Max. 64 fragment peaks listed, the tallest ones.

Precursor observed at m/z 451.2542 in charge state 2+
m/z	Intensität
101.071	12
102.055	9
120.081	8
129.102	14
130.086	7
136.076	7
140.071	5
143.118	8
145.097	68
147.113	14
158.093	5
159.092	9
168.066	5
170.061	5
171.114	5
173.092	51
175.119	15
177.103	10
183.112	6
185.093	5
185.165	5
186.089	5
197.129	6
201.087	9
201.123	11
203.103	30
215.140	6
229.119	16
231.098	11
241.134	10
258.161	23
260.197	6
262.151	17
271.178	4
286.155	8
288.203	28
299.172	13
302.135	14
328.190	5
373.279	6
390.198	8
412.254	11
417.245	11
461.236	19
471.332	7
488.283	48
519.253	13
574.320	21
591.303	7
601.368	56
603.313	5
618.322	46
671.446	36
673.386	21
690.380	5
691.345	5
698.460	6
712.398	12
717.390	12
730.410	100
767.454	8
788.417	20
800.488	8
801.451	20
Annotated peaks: 147.113 is y1, 390.198 is y3, 461.236 is y4, 574.320 is y5, 673.386 is y6, 788.417 is y7, 229.119 is b2, 328.190 is b3, 129.102 is y1-H2O, 130.086 is y1-NH3, 201.123 is a2, 102.055 is imm(E)
Potential peptides:
  LDVLANEK	fairly confident
Modifications: none
Molecular formula: C39H68N10O14
Monoisotopic mass: 900.4916 Da
Bond coverage: 6 of 7
Protein match: Fructose-1,6-bisphosphatase class 1 (fbp, F0RBF1)
Taxon: Cellulophaga lytica
Observed mass: 900.494 Da
Order not shown by the fragments: N6-E7

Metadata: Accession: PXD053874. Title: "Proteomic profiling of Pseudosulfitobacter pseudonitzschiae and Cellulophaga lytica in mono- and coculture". Species listed for the study: Cellulophaga lytica and Pseudosulfitobacter pseudonitzschiae. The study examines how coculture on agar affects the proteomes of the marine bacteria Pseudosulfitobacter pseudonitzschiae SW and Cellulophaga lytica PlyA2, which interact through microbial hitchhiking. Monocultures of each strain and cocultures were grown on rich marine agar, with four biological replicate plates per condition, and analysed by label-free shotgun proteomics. Sample details: material: cells from agar colonies; medium: RMAR agar (1.2% agar). Proteins were proteolysed with trypsin. Tandem mass spectra were obtained on Orbitrap Exploris 480 by means of HCD fragmentation.